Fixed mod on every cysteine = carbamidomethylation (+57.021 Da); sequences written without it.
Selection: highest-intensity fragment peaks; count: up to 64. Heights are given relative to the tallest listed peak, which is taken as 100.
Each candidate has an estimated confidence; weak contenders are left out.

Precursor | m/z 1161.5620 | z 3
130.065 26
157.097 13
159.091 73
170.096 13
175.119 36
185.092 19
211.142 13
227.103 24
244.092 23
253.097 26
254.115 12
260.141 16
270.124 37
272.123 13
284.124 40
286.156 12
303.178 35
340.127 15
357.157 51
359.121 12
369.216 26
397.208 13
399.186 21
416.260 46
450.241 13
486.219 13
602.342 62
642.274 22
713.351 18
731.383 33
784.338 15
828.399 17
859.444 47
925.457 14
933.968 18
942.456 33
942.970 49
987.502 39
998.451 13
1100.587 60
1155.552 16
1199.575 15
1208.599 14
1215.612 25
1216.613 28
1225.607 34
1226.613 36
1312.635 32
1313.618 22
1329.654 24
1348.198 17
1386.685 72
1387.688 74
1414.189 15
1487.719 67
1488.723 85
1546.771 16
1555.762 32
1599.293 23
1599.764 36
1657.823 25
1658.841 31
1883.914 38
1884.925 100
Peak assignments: 175.119 [y1], 303.178 [y2], 416.260 [y3], 602.342 [y4], 731.383 [y5], 859.444 [y6], 987.502 [y7], 1100.587 [y8], 1215.612 [y9], 1329.654 [y10], 1386.685 [y11], 1487.719 [y12], 1657.823 [y14], 1883.914 [y16], 942.456 [y16²⁺], 1599.764 [b14], 1312.635 [b24²⁺], 270.124 [b2-H2O], 357.157 [b3-H2O], 260.141 [a2], 1155.552 [prec-H2O³⁺], 157.097 [int SP-CO], 185.092 [int SP], 211.142 [int LP], 227.103 [int PE], 244.092 [int DQ], 254.115 [int SPS-H2O], 272.123 [int SPS], 284.124 [int PEG], 359.121 [int DQD], 397.208 [int LPEG], 399.186 [int PSVD], 642.274 [int PSVDQD], 159.091 [imm(W)], 1216.613 [y9 iso1], 1387.688 [y11 iso1], 1488.723 [y12 iso1]
Match: WTSPSVDQDVKDQLPEGLTGNDLQQEWLQR - probable
Mods: none | Formula: C151H232N42O53 | Monoisotopic mass: 3481.6750 Da | Error: -3.1 ppm | Intensity explained: 67% | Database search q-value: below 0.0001 | Species: Toxoplasma gondii | Measured neutral mass: 3481.664 Da

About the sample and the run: Species of origin: Toxoplasma gondii ME49. Bead-bound proteins boiled in reducing buffer, partly separated on 12% Bis-Tris gel, Coomassie-stained, excised, reduced, alkylated, trypsin-digested in gel; 2 h C18 nanoLC on Orbitrap Eclipse, data-dependent HCD MS2. Proteins were cut into peptides with trypsin. Mass spectrometer used: Orbitrap Eclipse.